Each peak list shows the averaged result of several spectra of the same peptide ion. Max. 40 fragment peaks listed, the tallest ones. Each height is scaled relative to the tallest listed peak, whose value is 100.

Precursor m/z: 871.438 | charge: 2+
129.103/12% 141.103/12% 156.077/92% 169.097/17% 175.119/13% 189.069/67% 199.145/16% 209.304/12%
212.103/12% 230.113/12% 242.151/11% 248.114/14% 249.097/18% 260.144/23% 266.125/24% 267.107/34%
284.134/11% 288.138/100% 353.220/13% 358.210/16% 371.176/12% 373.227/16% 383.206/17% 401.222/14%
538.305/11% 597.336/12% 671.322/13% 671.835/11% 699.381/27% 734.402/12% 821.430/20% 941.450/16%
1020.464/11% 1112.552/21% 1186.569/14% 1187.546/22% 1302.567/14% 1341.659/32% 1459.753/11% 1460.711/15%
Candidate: MGVITQYQSHTLVQH (firm, 99%)
PTMs: none; Chemical formula: C76H120N22O23S; Monoisotopic mass: 1740.8617 Da; Species: Escherichia coli; Residues whose order the peaks leave open: M1-G2, T5-Q6, Y7-Q8, T11-L12
Marked peaks: [(156.077, "y1"), (284.134, "y2"), (383.206, "y3"), (597.336, "y5"), (734.402, "y6"), (821.430, "y7"), (1112.552, "y9"), (1341.659, "y11"), (189.069, "b2"), (288.138, "b3"), (401.222, "b4"), (266.125, "y2-H2O"), (267.107, "y2-NH3"), (671.835, "b12-NH3²⁺"), (260.144, "a3"), (373.227, "a4"), (212.103, "TQ-H2O internal"), (230.113, "TQ internal")]

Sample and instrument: The origin of the sample is Escherichia coli. Spectra were acquired by HCD fragmentation.